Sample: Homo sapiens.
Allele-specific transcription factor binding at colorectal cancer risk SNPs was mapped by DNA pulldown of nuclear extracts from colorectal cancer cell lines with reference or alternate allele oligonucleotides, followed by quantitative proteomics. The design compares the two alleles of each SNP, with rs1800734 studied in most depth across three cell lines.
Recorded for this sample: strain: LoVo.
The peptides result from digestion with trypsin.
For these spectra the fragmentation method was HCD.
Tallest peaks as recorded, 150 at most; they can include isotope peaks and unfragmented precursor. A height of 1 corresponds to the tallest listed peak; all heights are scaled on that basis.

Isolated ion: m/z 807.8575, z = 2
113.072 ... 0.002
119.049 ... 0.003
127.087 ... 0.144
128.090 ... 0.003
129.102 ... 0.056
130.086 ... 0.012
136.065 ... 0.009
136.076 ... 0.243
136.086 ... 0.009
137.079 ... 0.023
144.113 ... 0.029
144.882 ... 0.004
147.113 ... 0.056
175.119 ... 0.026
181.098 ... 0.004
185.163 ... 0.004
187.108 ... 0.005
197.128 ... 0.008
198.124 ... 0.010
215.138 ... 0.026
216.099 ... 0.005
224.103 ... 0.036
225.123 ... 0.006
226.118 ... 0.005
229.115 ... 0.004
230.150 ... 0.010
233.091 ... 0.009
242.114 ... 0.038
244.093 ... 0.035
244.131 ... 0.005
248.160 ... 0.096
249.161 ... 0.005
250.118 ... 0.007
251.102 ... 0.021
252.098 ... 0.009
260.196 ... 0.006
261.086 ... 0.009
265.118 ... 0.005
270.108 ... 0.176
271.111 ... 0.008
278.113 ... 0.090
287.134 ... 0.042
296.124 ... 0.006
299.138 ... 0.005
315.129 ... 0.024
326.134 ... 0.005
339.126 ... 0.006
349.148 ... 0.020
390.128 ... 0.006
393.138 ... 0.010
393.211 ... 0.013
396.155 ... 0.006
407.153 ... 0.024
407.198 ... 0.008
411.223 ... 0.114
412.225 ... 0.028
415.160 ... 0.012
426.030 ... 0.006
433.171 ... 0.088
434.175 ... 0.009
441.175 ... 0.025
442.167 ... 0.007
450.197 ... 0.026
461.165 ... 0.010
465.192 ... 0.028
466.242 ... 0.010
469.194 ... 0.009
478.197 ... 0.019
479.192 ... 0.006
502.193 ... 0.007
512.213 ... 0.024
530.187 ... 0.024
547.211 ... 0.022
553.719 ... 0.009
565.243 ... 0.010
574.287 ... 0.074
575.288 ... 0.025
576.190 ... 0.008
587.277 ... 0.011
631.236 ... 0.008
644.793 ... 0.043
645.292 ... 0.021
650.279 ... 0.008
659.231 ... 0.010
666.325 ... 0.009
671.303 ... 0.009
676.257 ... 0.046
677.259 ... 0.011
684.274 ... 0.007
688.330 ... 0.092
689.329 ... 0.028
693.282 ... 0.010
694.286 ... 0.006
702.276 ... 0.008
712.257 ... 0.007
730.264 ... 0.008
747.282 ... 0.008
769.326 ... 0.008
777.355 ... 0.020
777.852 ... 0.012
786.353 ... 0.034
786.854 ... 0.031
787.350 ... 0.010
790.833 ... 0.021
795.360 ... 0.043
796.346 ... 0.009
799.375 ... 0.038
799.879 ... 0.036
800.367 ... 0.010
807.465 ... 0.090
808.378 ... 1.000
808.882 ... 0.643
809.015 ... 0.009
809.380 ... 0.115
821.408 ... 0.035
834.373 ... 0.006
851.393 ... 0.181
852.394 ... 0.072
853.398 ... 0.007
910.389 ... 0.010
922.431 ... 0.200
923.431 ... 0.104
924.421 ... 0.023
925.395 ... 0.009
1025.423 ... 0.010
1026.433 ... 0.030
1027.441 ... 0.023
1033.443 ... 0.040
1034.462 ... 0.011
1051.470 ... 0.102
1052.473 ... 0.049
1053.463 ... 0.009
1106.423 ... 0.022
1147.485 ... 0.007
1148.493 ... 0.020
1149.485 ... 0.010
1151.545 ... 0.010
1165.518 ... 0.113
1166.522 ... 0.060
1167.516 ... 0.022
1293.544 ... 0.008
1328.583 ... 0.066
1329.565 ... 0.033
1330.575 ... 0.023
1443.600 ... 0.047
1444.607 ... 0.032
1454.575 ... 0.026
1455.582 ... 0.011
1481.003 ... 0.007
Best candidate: [+43.0058]-KDYNEAYNYYTK (secure)
Modifications: carbamylation on the N-terminus | Molecular formula: C73H99N17O25 | Theoretical neutral mass: 1613.6998 Da | Error: +0.4 ppm | Matched intensity: 46% | Neutral mass: 1613.700 Da
Ions assigned:
129.102  y1-H2O
130.086  y1-NH3
136.076  Y immonium
137.079  Y immonium isotope
144.113  a1
147.113  y1
216.099  NE-CO internal
230.150  y2-H2O
244.093  NE internal
248.160  y2
249.161  y2 isotope
250.118  YN-CO internal
265.118  YT internal
270.108  b2-NH3
271.111  b2-NH3 isotope
278.113  YN internal
287.134  b2
315.129  NEA internal
349.148  AYN internal
393.138  DYN internal
393.211  y3-H2O
407.153  YNE internal
411.223  y3
412.225  y3 isotope
433.171  b3-NH3
434.175  b3-NH3 isotope
441.175  YNY internal
450.197  b3
512.213  b8-H2O++
547.211  b4-NH3
574.287  y4
575.288  y4 isotope
671.303  y5-NH3
676.257  b5-NH3
677.259  b5-NH3 isotope
684.274  b10++
688.330  y5
689.329  y5 isotope
693.282  b5
694.286  b5 isotope
834.373  y6-NH3
851.393  y6
852.394  y6 isotope
853.398  y6 2nd isotope
922.431  y7
923.431  y7 isotope
1051.470  y8
1052.473  y8 isotope
1148.493  y9-NH3
1165.518  y9
1166.522  y9 isotope
1167.516  y9 2nd isotope
1328.583  y10
1443.600  y11
1444.607  y11 isotope